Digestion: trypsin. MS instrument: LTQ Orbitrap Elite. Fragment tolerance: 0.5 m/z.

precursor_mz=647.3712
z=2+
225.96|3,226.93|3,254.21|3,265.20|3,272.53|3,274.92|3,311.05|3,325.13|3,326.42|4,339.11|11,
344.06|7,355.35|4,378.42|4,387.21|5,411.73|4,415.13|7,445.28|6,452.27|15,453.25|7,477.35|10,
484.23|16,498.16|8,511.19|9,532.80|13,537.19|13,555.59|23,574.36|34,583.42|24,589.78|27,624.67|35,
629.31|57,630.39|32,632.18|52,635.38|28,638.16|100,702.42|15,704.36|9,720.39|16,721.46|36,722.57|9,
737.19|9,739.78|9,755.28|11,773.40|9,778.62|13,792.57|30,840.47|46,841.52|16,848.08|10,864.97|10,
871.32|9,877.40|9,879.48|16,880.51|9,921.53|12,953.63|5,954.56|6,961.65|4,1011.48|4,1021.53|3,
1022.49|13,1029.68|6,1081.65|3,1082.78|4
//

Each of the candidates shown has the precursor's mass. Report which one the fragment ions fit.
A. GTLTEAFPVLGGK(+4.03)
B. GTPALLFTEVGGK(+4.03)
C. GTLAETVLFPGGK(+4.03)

A
The matched b and y ions number 11 for A, 3 for B and 6 for C.

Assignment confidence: secure
Labelled peaks:
265.20,y3
378.42,y4
477.35,y5
574.36,y6
721.46,y7
792.57,y8
921.53,y9
1022.49,y10
720.39,b7
1029.68,b10
254.21,b3-H2O
355.35,b4-H2O
484.23,b5-H2O
702.42,b7-H2O
1011.48,b10-H2O
638.16,precursor-H2O²⁺
722.57,y7 isotope